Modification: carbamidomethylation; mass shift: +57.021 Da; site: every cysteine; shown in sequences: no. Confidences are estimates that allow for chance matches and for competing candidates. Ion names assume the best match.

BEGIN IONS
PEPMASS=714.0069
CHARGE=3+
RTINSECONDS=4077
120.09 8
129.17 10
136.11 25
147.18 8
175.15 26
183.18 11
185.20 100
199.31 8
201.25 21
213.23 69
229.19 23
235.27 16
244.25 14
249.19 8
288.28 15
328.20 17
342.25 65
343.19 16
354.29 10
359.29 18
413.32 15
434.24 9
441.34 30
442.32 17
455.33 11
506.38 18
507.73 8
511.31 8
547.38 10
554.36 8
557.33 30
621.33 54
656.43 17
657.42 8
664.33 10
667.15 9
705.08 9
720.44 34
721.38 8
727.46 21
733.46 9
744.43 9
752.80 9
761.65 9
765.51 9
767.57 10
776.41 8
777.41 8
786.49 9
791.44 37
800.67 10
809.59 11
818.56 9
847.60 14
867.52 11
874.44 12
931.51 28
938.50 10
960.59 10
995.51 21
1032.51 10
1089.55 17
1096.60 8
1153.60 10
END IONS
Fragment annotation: 175.15 = y1, 288.28 = y2, 359.29 = y3, 938.50 = y8, 995.51 = y9, 1096.60 = y10, 1153.60 = y11, 765.51 = y14 2+, 213.23 = b2, 342.25 = b3, 441.34 = b4, 554.36 = b5, 185.20 = a2, 413.32 = a4
Proposed sequence: IVEVLGDNM(+15.99)GTGMAVDM(+31.99)ALR
How sure: 65%
Next best: IVEVLGDNM(+15.99)GTGM(+31.99)AVDMALR (prob. 20%)
These differ only in where the modification sits.

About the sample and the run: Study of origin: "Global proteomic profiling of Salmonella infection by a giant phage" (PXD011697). Recorded for this sample: organism: Salmonella enterica serovar Typhimurium; material: cells; medium: M9CA medium with glucose. The peptides come from proteins digested with trypsin. Measured on Orbitrap Fusion Lumos. Low-resolution MS/MS; allow 0.5 m/z on fragment masses.